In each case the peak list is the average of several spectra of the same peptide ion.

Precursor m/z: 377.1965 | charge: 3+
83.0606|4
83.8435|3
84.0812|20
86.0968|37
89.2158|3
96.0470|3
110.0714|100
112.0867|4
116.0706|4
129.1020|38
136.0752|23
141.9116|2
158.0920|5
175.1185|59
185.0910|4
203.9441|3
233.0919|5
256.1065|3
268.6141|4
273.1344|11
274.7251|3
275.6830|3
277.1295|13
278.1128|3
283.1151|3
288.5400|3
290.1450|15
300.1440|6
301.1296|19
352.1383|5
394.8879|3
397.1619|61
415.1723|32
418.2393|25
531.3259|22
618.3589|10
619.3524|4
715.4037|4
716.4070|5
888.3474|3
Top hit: HYNPSLKDR
ID confidence: confident
PTMs: none | Theoretical neutral mass: 1128.5676 Da | Share of listed intensity explained: 80% | Cleavages seen: 7 of 8 | Order taken from the database: H1-Y2
Fragment assignments: 175.1185: y1, 290.1450: y2, 418.2393: y3, 531.3259: y4, 618.3589: y5, 715.4037: y6, 301.1296: b2, 415.1723: b3, 158.0920: y1-NH3, 283.1151: b2-H2O, 397.1619: b3-H2O, 273.1344: a2, 185.0910: PS internal, 278.1128: YN internal, 84.0812: imm(K-NH3), 86.0968: imm(L/I), 110.0714: imm(H), 112.0867: imm(R-NH3), 136.0752: imm(Y), 619.3524: y5 isotope

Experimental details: Fragmented using HCD.